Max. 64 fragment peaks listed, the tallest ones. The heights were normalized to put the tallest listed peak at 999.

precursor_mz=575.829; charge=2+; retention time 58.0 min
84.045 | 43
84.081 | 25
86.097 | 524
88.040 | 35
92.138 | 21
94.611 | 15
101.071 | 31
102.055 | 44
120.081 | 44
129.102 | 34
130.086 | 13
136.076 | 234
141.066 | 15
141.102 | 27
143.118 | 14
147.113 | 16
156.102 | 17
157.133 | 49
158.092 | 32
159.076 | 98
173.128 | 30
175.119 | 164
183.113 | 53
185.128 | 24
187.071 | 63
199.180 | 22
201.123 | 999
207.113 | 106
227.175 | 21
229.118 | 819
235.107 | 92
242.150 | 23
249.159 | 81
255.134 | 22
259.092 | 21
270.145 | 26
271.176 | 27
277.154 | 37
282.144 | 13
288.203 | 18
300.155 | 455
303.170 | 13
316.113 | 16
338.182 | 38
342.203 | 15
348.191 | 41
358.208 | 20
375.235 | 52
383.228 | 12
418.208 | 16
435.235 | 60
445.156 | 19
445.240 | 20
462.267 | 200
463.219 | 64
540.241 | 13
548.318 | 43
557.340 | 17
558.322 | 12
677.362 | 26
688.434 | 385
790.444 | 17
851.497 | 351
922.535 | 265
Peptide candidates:
* DLAYILSSIR (prob. 99%)
Modified residues: none | Chemical formula: C52H87N13O16 | Monoisotopic mass: 1149.6394 Da | Backbone bonds with an ion: 7 of 9 | From protein: nicotinate phosphoribosyltransferase (pncB, B5Y9D9) | Position in protein: 240-249 | Taxon: Coprothermobacter proteolyticus
Fragment assignments:
84.045 | 43 none
84.081 | 25 none
86.097 | 524 L/I immonium
88.040 | 35 a1+
92.138 | 21 none
94.611 | 15 none
101.071 | 31 none
102.055 | 44 none
120.081 | 44 none
129.102 | 34 none
130.086 | 13 none
136.076 | 234 Y immonium
141.066 | 15 none
141.102 | 27 none
143.118 | 14 none
147.113 | 16 none
156.102 | 17 none
157.133 | 49 LA-CO internal
158.092 | 32 y1-NH3+
159.076 | 98 none
173.128 | 30 none
175.119 | 164 y1+
183.113 | 53 none
185.128 | 24 LA internal
187.071 | 63 none
199.180 | 22 IL-CO internal
201.123 | 999 a2+
207.113 | 106 AY-CO internal
227.175 | 21 IL internal
229.118 | 819 b2+
235.107 | 92 AY internal
242.150 | 23 none
249.159 | 81 YI-CO internal
255.134 | 22 none
259.092 | 21 none
270.145 | 26 none
271.176 | 27 y2-NH3+
277.154 | 37 YI internal
282.144 | 13 b3-H2O+
288.203 | 18 y2+
300.155 | 455 b3+
303.170 | 13 none
316.113 | 16 none
338.182 | 38 none
342.203 | 15 none
348.191 | 41 LAY internal
358.208 | 20 y3-NH3+
375.235 | 52 y3+
383.228 | 12 none
418.208 | 16 none
435.235 | 60 none
445.156 | 19 none
445.240 | 20 y4-NH3+
462.267 | 200 y4+
463.219 | 64 b4+
540.241 | 13 none
548.318 | 43 none
557.340 | 17 y5-H2O+
558.322 | 12 y5-NH3+
677.362 | 26 none
688.434 | 385 y6+
790.444 | 17 none
851.497 | 351 y7+
922.535 | 265 y8+
Likely also present: DAEEVLQM[Oxidation]LEIPYR (3+), giving b2+ 187.071, b3+ 316.113, y2+ 338.182, y3+ 435.235, b4+ 445.156, y4+ 548.318, y5+ 677.362, y6+ 790.444

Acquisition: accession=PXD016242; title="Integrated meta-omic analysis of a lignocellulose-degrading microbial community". Sample details: organism: SEM1b microbial consortium (Ruminiclostridium thermocellum, Coprothermobacter proteolyticus, Methanothermobacter thermautotrophicus and others); material: cells from culture; medium: spruce cellulose medium; time: 23 h. Protein digestion was performed with trypsin. MS2 spectra: HCD, acquired on Q Exactive.